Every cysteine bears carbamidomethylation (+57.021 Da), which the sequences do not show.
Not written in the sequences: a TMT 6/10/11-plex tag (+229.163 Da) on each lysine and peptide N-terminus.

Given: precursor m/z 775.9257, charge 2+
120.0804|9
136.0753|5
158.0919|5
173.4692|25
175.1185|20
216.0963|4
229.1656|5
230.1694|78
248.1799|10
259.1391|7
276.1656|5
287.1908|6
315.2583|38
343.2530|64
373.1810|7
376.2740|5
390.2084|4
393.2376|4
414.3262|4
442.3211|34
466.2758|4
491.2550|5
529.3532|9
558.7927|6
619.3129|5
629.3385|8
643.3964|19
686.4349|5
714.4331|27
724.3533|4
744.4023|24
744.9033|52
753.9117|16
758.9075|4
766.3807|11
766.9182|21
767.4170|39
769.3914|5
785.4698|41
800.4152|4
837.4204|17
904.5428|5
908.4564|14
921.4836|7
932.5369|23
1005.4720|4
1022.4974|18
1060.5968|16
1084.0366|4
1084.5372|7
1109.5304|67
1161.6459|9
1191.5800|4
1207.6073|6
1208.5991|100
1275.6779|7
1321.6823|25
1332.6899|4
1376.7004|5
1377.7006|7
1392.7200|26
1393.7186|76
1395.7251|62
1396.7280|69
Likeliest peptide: IVSNAAFQTNTR
Conf.: 0.99
Mods: only the fixed ones; Mass error: -3.0 ppm; Matched intensity: 61%; Bonds covered: 11 of 11; Species: Chaetomium thermophilum; Measured neutral mass: 1549.837 Da; Stretches of unproven order: none
Peak annotations: 175.1185 -> y1 +R | 276.1656 -> y2 +T | 390.2084 -> y3 +N | 491.2550 -> y4 +T | 619.3129 -> y5 +Q | 766.3807 -> y6 +F | 837.4204 -> y7 +A | 908.4564 -> y8 +A | 1022.4974 -> y9 +N | 1109.5304 -> y10 +S | 1208.5991 -> y11 +V | 343.2530 -> b1 +I | 442.3211 -> b2 +V | 529.3532 -> b3 +S | 643.3964 -> b4 +N | 714.4331 -> b5 +A | 785.4698 -> b6 +A | 932.5369 -> b7 +F | 1060.5968 -> b8 +Q | 1161.6459 -> b9 +T | 1275.6779 -> b10 +N | 158.0919 -> y1-NH3 | 259.1391 -> y2-NH3 | 373.1810 -> y3-NH3 | 1005.4720 -> y9-NH3 | 1191.5800 -> y11-NH3 | 315.2583 -> a1 | 414.3262 -> a2 | 686.4349 -> a5 | 904.5428 -> a7 | 766.9182 -> parent-H2O^2 | 767.4170 -> parent-NH3^2 | 216.0963 -> TN internal | 120.0804 -> F immonium | 230.1694 -> whole tag

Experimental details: Derived from Thermochaetoides thermophila. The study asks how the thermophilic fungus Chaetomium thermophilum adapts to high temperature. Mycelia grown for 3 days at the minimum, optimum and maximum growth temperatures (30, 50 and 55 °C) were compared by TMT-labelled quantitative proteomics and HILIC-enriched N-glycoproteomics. The sample: strain: CGMCC 3.17990; material: mycelium; medium: CCM medium; time: 3 days growth; temperature: 30, 50 and 55 °C mixed in one TMT set; fraction: 10. The protease used was trypsin. MS/MS on Q Exactive Plus, fragmentation by HCD.